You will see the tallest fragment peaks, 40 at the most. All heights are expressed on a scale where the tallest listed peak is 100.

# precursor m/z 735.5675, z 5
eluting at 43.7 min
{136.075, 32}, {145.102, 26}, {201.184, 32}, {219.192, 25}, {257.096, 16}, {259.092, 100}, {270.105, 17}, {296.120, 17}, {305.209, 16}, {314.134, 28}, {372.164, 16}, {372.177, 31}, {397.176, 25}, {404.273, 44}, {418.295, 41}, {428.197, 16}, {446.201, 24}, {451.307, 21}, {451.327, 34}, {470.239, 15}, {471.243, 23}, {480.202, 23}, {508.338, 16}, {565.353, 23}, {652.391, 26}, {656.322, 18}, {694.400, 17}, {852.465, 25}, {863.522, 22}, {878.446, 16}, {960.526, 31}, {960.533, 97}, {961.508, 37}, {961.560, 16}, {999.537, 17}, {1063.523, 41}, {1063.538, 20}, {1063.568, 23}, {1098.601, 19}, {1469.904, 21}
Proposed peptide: (+304.21)-VSQN(+0.98)GSNAPGDGFAFFIAPTDTTIPPNSGGK(+304.21)
Confidence: fairly confident, 85%
Next best: another sequence or form - doubtful, 15%
Monoisotopic mass: 3672.8521 Da; Mass error: -13.9 ppm; Residues the ladder does not order: S2-S6, N7-A8, P9-F15, F16-I24, P25-N27, G30-K31
Labelled peaks: 270.105 (internal PGD); 305.209 (cleaved tag); 314.134 (internal PTD); 404.273 (b_1); 508.338 (y_2); 565.353 (y_3); 652.391 (y_4); 878.446 (b_6); 960.526 (y_16++); 960.533 (y_7); 1063.538 (b_8)

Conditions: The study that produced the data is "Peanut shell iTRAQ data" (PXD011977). The biological material was derived from Arachis hypogaea. The sample: run type: fraction series; material: shell; extract: high-pH reversed-phase peptide fraction; itraq channels: mixed treatment conditions. The peptides result from digestion with trypsin. For these measurements the instrument was TripleTOF 5600.